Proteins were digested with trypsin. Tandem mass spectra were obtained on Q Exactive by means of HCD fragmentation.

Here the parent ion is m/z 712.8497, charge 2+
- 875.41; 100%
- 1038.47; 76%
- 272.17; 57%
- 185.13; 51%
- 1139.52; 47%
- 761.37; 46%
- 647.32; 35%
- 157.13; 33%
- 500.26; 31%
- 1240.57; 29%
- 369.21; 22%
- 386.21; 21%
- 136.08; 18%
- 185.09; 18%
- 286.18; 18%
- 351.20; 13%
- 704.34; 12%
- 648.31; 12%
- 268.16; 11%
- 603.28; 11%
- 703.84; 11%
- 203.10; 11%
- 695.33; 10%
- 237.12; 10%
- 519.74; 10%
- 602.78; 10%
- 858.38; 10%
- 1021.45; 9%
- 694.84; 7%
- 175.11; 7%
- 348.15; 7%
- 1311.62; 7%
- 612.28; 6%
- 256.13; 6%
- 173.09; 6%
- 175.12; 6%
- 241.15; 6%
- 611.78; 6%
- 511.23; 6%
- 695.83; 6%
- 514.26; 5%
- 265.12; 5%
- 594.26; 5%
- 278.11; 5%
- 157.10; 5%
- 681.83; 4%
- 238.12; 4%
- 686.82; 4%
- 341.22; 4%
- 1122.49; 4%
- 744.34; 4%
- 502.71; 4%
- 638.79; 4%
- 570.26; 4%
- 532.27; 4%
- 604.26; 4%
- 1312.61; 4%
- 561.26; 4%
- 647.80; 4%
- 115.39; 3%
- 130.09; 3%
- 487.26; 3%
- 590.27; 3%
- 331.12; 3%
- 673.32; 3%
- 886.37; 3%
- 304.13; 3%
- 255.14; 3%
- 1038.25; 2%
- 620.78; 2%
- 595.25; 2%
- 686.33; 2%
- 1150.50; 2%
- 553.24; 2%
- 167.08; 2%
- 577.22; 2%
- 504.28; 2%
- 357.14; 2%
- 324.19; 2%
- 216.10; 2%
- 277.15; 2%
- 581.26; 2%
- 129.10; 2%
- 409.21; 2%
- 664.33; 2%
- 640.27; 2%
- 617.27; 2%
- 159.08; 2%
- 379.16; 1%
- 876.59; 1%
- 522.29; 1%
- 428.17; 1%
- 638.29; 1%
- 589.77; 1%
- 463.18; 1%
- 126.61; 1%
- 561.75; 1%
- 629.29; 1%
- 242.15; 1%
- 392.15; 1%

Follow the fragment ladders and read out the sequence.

Neutral precursor mass: 1423.685 Da, from m/z 712.8497 at charge 2+.

y ions, from the C-terminus, starting at water plus a proton (19.018):
y1 175.12: +156.10 = R
y2 272.17: +97.05 = P
y3 386.21: +114.04 = N
y4 500.26: +114.05 = N
y5 647.32: +147.06 = F
y6 761.37: +114.05 = N
y7 875.41: +114.04 = N
y8 1038.47: +163.06 = Y
y9 1139.52: +101.05 = T
y10 1240.57: +101.05 = T
From: last y ion; to: whole peptide (MH+); difference: 184.12 = a gap (could be A + L/I, in either order)

b-ion series, N-terminus onward, starting at 1.007 (a proton):
b2 185.13: +184.12 = a gap (could be A + L/I, in either order)
b3 286.18: +101.05 = T
b? 664.33: +378.15 = unidentified residues

Sequence with mass gaps: (184.12 Da)TTYNNFNNPR.

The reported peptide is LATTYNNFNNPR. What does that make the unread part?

LA accounts for the 184.12 gap (calc. 184.121).
Its calculated mass is 1423.684 Da, and the precursor gives 1423.685.

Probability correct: 0.99
Marked peaks:
136.08 Imm-Y
157.13 a(2)
173.09 int. AT
175.11 int. TT-CO
175.12 y(1)
185.09 int. TT-H2O
185.13 b(2)
203.10 int. TT
237.12 int. TY-CO
255.14 y(2)-NH3
265.12 int. TY
268.16 b(3)-H2O
272.17 y(2)
278.11 int. YN
286.18 b(3)
369.21 b(4)-H2O
379.16 int. TYN
386.21 y(3)
500.26 y(4)
511.23 y(8)-NH3++
519.74 y(8)++
532.27 b(5)-H2O
561.26 y(9)-H2O++
561.75 y(9)-NH3++
570.26 y(9)++
611.78 y(10)-H2O++
612.28 y(10)-NH3++
620.78 y(10)++
647.32 y(5)
664.33 b(6)
703.84 parent-H2O++
704.34 parent-NH3++
744.34 y(6)-NH3
761.37 y(6)
858.38 y(7)-NH3
875.41 y(7)
1021.45 y(8)-NH3
1038.47 y(8)
1122.49 y(9)-NH3
1139.52 y(9)
1240.57 y(10)